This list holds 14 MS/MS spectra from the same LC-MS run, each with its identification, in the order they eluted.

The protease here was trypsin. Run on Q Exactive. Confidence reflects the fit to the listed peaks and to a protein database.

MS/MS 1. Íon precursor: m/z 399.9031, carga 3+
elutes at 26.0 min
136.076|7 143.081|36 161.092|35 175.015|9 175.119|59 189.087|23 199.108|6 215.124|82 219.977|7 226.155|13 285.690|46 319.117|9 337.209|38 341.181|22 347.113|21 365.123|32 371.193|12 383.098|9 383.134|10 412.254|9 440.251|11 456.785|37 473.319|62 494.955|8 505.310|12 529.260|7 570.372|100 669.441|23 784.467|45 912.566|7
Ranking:
* STPKDVPGLKR [0.99]
Molecular formula: C52H92N16O16
Bonds covered: 7 of 10
Peaks accounted for: a2 at 161.09 | y1 at 175.12 | b2 at 189.09 | b4-NH3++ at 199.11 | int(PK) at 226.16 | y5++ at 285.69 | y9+++ at 337.21 | int(PKD) at 341.18 | int(PKDV) at 440.25 | y8++ at 456.79 | y4 at 473.32 | y9++ at 505.31 | b5 at 529.26 | y5 at 570.37 | y6 at 669.44 | y7 at 784.47 | y8 at 912.57

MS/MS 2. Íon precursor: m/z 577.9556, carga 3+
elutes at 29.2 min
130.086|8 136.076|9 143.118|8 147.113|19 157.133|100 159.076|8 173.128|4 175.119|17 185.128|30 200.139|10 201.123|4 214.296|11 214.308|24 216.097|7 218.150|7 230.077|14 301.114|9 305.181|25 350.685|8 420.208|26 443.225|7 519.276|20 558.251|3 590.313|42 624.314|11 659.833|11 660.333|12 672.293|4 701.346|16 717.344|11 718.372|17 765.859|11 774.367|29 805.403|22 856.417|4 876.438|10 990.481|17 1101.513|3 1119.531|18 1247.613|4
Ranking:
* ALDDAKQNASQAVDSAK [0.99]
Molecular formula: C70H118N22O29
Bonds covered: 11 of 16
Peaks accounted for: y1-NH3 at 130.09 | y1 at 147.11 | a2 at 157.13 | int(AS) at 159.08 | b2 at 185.13 | y2-H2O at 200.14 | y2-NH3 at 201.12 | int(SQ) at 216.10 | y2 at 218.15 | y3 at 305.18 | y7-H2O++ at 350.69 | y4 at 420.21 | int(DAKQ) at 443.23 | y5 at 519.28 | y6 at 590.31 | y7-NH3 at 701.35 | y7 at 718.37 | y15-NH3++ at 765.86 | y15++ at 774.37 | y8 at 805.40 | b8 at 856.42 | y9 at 876.44 | y10 at 990.48 | y11-NH3 at 1101.51

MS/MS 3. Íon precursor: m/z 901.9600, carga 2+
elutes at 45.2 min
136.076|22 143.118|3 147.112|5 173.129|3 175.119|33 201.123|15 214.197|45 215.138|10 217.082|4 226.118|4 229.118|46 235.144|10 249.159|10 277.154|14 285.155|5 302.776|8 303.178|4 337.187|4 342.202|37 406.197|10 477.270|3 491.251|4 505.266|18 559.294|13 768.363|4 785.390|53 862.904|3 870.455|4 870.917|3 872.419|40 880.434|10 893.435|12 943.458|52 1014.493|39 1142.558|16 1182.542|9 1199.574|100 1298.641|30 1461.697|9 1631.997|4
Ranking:
* VEIYVGQAASPEQQQR [0.99]
Molecular formula: C77H123N23O27
Bonds covered: 12 of 15
Peaks accounted for: immonium Y at 136.08 | y1 at 175.12 | a2 at 201.12 | b2 at 229.12 | int(IY-CO) at 249.16 | int(IY) at 277.15 | int(VGQ) at 285.16 | y2 at 303.18 | b3 at 342.20 | int(EIY) at 406.20 | a4 at 477.27 | b4 at 505.27 | y4 at 559.29 | y6-NH3 at 768.36 | y6 at 785.39 | y7 at 872.42 | precursor-NH3++ at 893.44 | y8 at 943.46 | y9 at 1014.49 | y10 at 1142.56 | y11-NH3 at 1182.54 | y11 at 1199.57 | y12 at 1298.64 | y13 at 1461.70

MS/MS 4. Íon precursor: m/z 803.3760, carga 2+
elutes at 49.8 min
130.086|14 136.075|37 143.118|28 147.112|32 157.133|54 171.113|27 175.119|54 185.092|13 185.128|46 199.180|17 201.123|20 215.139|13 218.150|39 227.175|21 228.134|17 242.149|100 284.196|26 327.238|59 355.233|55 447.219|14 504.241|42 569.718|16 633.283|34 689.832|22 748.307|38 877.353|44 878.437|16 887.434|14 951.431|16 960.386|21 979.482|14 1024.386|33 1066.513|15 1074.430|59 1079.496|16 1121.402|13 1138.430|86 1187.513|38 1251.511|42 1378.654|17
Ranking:
* ALGLLNM[Oxidation]EDEGGGDAK [0.99]
Molecular formula: C65H108N18O27S
Bonds covered: 12 of 15
Peaks accounted for: y1-NH3 at 130.09 | int(LG-CO) at 143.12 | y1 at 147.11 | a2 at 157.13 | int(LG) at 171.11 | b2 at 185.13 | int(LL-CO) at 199.18 | y2-NH3 at 201.12 | y2 at 218.15 | int(LL) at 227.18 | int(LN) at 228.13 | b3 at 242.15 | int(LGL) at 284.20 | a4 at 327.24 | b4 at 355.23 | y5 at 447.22 | y6 at 504.24 | y11++ at 569.72 | y7 at 633.28 | y8 at 748.31 | y9 at 877.35 | y10-CH4SO at 960.39 | y10 at 1024.39 | y11-CH4SO at 1074.43 | y11-NH3 at 1121.40 | y11 at 1138.43 | y12-CH4SO at 1187.51 | y12 at 1251.51

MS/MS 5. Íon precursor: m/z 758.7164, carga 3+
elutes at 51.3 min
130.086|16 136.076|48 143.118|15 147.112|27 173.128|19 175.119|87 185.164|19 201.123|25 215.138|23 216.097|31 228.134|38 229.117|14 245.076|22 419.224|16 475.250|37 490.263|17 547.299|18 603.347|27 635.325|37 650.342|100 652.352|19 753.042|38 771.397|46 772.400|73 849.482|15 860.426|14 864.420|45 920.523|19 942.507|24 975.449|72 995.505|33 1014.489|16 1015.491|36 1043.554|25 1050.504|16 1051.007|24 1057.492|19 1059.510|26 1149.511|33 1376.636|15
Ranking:
* VQYRPSEDSSLGGFVGYTRR [0.90]
Molecular formula: C99H152N30O32
Bonds covered: 8 of 19
Peaks accounted for: immonium Y at 136.08 | int(SL-CO) at 173.13 | y1 at 175.12 | int(SL) at 201.12 | b2 at 228.13 | int(ED) at 245.08 | b4 at 547.30 | y5-NH3 at 635.33 | y12++ at 650.34 | y5 at 652.35 | precursor-NH3+++ at 753.04 | b7 at 860.43 | y16++ at 864.42 | b8 at 975.45 | y9-NH3 at 995.51 | y18-NH3++ at 1015.49 | b19++ at 1050.50 | b19++ 13C at 1051.01 | b10 at 1149.51 | b13 at 1376.64

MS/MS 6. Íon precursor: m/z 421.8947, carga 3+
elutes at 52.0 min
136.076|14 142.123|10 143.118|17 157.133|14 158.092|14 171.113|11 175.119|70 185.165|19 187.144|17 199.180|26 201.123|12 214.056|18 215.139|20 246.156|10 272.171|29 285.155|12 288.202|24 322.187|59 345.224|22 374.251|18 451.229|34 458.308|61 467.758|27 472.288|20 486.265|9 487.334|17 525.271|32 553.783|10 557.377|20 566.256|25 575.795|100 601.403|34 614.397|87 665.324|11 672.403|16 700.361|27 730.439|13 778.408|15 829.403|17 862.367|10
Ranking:
* LTDRLVDEFR [0.99]
Molecular formula: C55H90N16O18
Bonds covered: 9 of 9
Peaks accounted for: y1-NH3 at 158.09 | y1 at 175.12 | a2 at 187.14 | b2 at 215.14 | y2 at 322.19 | y3 at 451.23 | y7++ at 467.76 | b4 at 486.27 | y8++ at 525.27 | y4 at 566.26 | y9++ at 575.80 | y5 at 665.32 | y6 at 778.41

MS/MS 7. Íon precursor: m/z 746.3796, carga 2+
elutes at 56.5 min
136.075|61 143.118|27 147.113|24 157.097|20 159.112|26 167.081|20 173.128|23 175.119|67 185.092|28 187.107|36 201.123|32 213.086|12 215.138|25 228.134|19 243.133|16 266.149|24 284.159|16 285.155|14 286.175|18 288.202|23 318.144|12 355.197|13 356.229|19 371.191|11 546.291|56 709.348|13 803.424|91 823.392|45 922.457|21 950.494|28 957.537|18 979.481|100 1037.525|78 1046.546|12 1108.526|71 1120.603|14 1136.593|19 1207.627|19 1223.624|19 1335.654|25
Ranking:
* GVGGLEGVNYEEIR [0.99]
Molecular formula: C64H102N18O23
Bonds covered: 9 of 13
Peaks accounted for: immonium Y at 136.08 | b2 at 157.10 | y1 at 175.12 | int(LE-CO) at 215.14 | int(GGL) at 228.13 | int(LE) at 243.13 | y2 at 288.20 | y4 at 546.29 | y5 at 709.35 | y6 at 823.39 | y7 at 922.46 | y8 at 979.48 | y9 at 1108.53 | y12 at 1335.65

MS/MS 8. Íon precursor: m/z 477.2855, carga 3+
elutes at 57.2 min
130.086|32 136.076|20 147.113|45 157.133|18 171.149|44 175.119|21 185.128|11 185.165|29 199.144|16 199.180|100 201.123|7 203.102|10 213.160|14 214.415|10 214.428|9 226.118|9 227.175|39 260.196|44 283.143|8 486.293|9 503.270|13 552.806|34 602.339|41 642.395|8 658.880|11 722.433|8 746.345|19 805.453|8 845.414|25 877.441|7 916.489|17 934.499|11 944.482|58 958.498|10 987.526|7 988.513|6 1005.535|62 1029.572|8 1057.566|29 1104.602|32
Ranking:
* LLVVAERYPELK [0.98]
Molecular formula: C67H112N16O18
Bonds covered: 9 of 11
Peaks accounted for: y1-NH3 at 130.09 | immonium Y at 136.08 | y1 at 147.11 | int(VV-CO) at 171.15 | int(LV-CO) at 185.17 | int(VV) at 199.14 | a2 at 199.18 | int(LV) at 213.16 | b2 at 227.18 | y2 at 260.20 | y4 at 486.29 | y8++ at 503.27 | y9++ at 552.81 | y10++ at 602.34 | y11++ at 658.88 | y6 at 805.45 | y7-H2O at 916.49 | y7 at 934.50 | y8-H2O at 987.53 | y8-NH3 at 988.51 | y8 at 1005.54 | y9 at 1104.60

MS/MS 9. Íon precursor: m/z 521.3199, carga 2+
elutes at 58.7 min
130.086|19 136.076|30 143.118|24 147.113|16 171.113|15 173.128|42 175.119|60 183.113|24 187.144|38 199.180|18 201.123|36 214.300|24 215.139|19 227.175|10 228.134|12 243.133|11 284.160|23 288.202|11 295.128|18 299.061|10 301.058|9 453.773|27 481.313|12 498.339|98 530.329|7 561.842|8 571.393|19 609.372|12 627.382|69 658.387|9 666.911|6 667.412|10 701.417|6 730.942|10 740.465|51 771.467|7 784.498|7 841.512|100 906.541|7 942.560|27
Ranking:
* VTTIEPLLR [0.99]
Molecular formula: C47H84N12O14
Bonds covered: 7 of 8
Peaks accounted for: a2 at 173.13 | y1 at 175.12 | b2-H2O at 183.11 | int(TI-CO) at 187.14 | int(LL-CO) at 199.18 | b2 at 201.12 | int(TI) at 215.14 | int(LL) at 227.18 | int(IE) at 243.13 | b3-H2O at 284.16 | y2 at 288.20 | y4-NH3 at 481.31 | y4 at 498.34 | y5-H2O at 609.37 | y5 at 627.38 | y6 at 740.47 | y7 at 841.51 | y8 at 942.56

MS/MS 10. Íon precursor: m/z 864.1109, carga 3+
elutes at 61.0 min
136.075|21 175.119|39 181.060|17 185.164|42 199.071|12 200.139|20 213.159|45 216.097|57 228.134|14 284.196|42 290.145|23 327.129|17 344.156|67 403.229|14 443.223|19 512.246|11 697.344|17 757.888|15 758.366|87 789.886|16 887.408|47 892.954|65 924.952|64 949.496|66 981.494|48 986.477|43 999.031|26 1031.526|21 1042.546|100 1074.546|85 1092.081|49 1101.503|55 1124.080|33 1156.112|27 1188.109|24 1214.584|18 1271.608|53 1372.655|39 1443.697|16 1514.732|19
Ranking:
* SQQVSVLGNVANPGRYPLETTGM[Oxidation]R [0.90]
Molecular formula: C109H180N34O37S
Bonds covered: 8 of 23
Peaks accounted for: immonium Y at 136.08 | y1 at 175.12 | b2-NH3 at 199.07 | b2 at 216.10 | b3-NH3 at 327.13 | b3 at 344.16 | b4 at 443.22 | b5-H2O at 512.25 | y12++ at 697.34 | y14-CH4SO++ at 757.89 | y14++ at 789.89 | y17-CH4SO++ at 892.95 | y17++ at 924.95 | y18-CH4SO++ at 949.50 | y18++ at 981.49 | y20-CH4SO++ at 1042.55 | y20++ at 1074.55 | y21-CH4SO++ at 1092.08 | y21++ at 1124.08 | y22-CH4SO++ at 1156.11 | y22++ at 1188.11

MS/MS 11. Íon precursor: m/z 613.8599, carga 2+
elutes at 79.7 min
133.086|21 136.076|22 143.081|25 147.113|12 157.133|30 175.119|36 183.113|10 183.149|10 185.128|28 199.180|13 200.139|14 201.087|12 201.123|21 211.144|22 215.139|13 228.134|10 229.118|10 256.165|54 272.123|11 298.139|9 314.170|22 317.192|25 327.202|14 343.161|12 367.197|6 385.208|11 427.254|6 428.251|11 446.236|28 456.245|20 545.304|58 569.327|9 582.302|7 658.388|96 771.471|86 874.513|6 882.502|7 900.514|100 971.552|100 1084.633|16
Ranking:
* AALAEILVEAAR [0.99]
Molecular formula: C54H95N15O17
Bonds covered: 9 of 11
Peaks accounted for: b2 at 143.08 | int(AL-CO) at 157.13 | y1 at 175.12 | int(AL) at 185.13 | int(AE) at 201.09 | int(VE-CO) at 201.12 | int(VE) at 229.12 | b3 at 256.17 | int(EAA) at 272.12 | int(LAE) at 314.17 | y3 at 317.19 | b4 at 327.20 | int(ALAE) at 385.21 | int(LAEI) at 427.25 | a5 at 428.25 | y4 at 446.24 | b5 at 456.25 | y5 at 545.30 | b6 at 569.33 | y6 at 658.39 | y7 at 771.47 | y8-H2O at 882.50 | y8 at 900.51 | y9 at 971.55 | y10 at 1084.63

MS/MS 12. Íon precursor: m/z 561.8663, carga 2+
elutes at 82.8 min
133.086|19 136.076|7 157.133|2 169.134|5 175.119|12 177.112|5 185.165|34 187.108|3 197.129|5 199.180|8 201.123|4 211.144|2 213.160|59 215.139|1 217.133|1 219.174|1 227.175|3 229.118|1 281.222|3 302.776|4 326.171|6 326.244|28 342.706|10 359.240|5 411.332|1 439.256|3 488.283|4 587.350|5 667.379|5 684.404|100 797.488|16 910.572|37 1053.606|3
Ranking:
* LVLIPVELAR [0.99]
Molecular formula: C53H95N13O13
Bonds covered: 7 of 9
Peaks accounted for: int(PV-CO) at 169.13 | y1 at 175.12 | a2 at 185.17 | int(PV) at 197.13 | int(LI-CO) at 199.18 | int(VE-CO) at 201.12 | int(IP) at 211.14 | b2 at 213.16 | int(LI) at 227.18 | int(VE) at 229.12 | int(PVE) at 326.17 | b3 at 326.24 | y6++ at 342.71 | y3 at 359.24 | int(IPVE) at 439.26 | y4 at 488.28 | y5 at 587.35 | y6-NH3 at 667.38 | y6 at 684.40 | y7 at 797.49 | y8 at 910.57

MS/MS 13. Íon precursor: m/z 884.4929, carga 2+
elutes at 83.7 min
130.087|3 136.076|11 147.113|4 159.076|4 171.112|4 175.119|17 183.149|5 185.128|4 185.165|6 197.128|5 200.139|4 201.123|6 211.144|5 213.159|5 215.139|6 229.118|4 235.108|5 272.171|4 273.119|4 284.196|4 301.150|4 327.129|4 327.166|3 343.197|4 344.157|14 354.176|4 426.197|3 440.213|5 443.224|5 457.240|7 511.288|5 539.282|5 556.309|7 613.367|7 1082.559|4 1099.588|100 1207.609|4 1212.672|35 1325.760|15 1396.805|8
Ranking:
* VNSAAILPNFQPILDR [0.90]
Molecular formula: C80H130N22O23
Bonds covered: 7 of 15
Peaks accounted for: int(SA) at 159.08 | y1 at 175.12 | int(LP-CO) at 183.15 | int(AI) at 185.13 | int(LD-CO) at 201.12 | int(LP) at 211.14 | int(LD) at 229.12 | y2-NH3 at 273.12 | b3 at 301.15 | int(SAAI) at 343.20 | int(NSAA) at 344.16 | b4-H2O at 354.18 | b5-NH3 at 426.20 | b5 at 443.22 | b6-NH3 at 539.28 | b6 at 556.31 | y5 at 613.37 | y9-NH3 at 1082.56 | y9 at 1099.59 | y10 at 1212.67 | y11 at 1325.76 | y12 at 1396.81

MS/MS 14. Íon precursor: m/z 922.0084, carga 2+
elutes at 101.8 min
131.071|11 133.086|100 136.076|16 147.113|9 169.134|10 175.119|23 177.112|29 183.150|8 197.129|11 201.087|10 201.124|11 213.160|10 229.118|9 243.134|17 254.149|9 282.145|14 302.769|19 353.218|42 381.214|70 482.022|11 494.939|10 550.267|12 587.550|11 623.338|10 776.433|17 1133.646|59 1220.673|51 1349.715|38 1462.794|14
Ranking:
* [Gln->pyro-Glu]-QVAVLESPFILLC[Carbamidomethyl]DKK [0.99]
Molecular formula: C85H139N19O24S
Bonds covered: 8 of 15
Peaks accounted for: y1 at 147.11 | int(VL) at 213.16 | int(LE) at 243.13 | a3 at 254.15 | b3 at 282.15 | a4 at 353.22 | b4 at 381.21 | y4 at 550.27 | b6 at 623.34 | y6 at 776.43 | y9 at 1133.65 | y10 at 1220.67 | y11 at 1349.72 | y12 at 1462.79